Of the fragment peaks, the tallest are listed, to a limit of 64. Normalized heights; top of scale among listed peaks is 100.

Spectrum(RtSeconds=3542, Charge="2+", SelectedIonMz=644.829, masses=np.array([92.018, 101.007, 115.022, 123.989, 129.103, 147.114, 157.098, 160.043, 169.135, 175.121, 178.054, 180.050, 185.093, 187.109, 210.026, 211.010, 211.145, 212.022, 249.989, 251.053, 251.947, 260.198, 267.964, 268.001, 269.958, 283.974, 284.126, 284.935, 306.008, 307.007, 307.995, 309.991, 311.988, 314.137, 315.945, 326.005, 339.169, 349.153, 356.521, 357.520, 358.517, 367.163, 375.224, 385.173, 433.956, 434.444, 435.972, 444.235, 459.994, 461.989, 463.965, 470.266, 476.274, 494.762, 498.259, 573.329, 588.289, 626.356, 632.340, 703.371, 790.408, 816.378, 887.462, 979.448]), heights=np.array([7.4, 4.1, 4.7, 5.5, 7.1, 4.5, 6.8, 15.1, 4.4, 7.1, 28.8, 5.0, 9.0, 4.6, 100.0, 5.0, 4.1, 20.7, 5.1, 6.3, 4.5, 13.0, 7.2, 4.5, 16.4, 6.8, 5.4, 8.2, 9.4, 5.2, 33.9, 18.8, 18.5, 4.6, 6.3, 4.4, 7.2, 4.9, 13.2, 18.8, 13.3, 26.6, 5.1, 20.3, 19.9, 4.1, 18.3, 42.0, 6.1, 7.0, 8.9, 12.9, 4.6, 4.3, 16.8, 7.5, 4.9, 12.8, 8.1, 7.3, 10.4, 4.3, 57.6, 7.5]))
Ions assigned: 175.121 [y1]; 816.378 [y7]; 979.448 [y8]; 588.289 [y10^2]; 211.145 [b2]
Top candidate: LPVYDTPQAER, probable
Bonds covered: 5 of 10 | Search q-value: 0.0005 | Observed mass: 1287.643 Da

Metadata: The protein sample was treated with trypsin for digestion. MS instrument: Q Exactive.